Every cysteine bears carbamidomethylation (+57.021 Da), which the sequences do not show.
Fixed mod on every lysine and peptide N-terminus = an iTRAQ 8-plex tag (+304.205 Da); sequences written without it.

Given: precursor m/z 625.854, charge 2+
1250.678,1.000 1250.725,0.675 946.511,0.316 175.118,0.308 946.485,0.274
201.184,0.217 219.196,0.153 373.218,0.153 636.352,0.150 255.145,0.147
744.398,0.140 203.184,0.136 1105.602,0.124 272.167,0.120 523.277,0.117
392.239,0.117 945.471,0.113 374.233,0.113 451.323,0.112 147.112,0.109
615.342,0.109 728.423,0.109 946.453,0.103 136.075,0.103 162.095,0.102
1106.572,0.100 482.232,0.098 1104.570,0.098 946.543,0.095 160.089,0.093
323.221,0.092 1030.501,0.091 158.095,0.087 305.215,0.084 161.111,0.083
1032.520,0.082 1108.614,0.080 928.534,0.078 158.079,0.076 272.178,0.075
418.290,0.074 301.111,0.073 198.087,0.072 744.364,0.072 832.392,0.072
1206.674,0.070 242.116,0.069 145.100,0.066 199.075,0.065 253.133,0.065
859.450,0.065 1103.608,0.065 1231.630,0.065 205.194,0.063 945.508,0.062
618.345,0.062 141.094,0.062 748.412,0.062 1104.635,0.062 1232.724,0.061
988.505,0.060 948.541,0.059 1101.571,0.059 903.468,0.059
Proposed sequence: SMLLETPR - 0.99
Elemental formula: C47[13C]7H95N14[15N]O16S | Explained intensity: 19% | Bonds covered: 6 of 7 | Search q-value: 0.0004 | Neutral mass: 1249.693 Da
Fragment matches: {"y1-17": 158.095, "y1": 175.118, "y2-17": 255.145, "y2": 272.167, "y3": 373.218, "b1": 392.239, "b2": 523.277, "y5": 615.342, "b3-18": 618.345, "b3": 636.352, "y6": 728.423, "y7": 859.450}

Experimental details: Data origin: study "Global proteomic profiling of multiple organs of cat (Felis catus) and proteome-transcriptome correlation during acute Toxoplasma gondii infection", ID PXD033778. Taxon: Felis catus. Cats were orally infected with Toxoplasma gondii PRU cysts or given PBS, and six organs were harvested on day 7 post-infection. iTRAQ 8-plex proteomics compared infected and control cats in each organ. Sample conditions: time: 7 days post-infection. Digestion protease: trypsin. Instrument: TripleTOF 5600.